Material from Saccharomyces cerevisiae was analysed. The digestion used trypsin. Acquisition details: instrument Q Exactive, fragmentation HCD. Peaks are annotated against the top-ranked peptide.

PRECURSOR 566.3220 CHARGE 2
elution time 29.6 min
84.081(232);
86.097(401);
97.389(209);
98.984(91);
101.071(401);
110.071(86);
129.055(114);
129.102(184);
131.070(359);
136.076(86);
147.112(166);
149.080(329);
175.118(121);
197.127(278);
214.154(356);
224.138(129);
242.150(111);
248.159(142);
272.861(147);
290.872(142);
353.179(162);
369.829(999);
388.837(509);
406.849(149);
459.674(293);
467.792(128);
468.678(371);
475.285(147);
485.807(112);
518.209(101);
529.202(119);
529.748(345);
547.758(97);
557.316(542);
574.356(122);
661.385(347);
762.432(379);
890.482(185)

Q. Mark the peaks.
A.
147.112 y(1) +K
248.159 y(2) +T
475.285 y(5) +GGL
574.356 y(6) +V
661.385 y(7) +S
762.432 y(8) +T
890.482 y(9) +Q
242.150 b(2) +QL
129.102 y(1)-H2O
224.138 b(2)-H2O
353.179 b(3)-NH3
101.071 a(1)
214.154 a(2)
557.316 parent-H2O(2+)
84.081 immonium K-NH3
86.097 immonium L/I

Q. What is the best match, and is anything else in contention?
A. QLQTSVGGLTK [99%]

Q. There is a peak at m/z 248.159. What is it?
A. At m/z 248.159: y(2), corresponding to the last 2 residues (TK), charge 1+.

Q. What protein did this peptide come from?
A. ATP-dependent permease MDL1, mitochondrial (MDL1, P33310), residues 283 to 293.

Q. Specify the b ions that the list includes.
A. b2.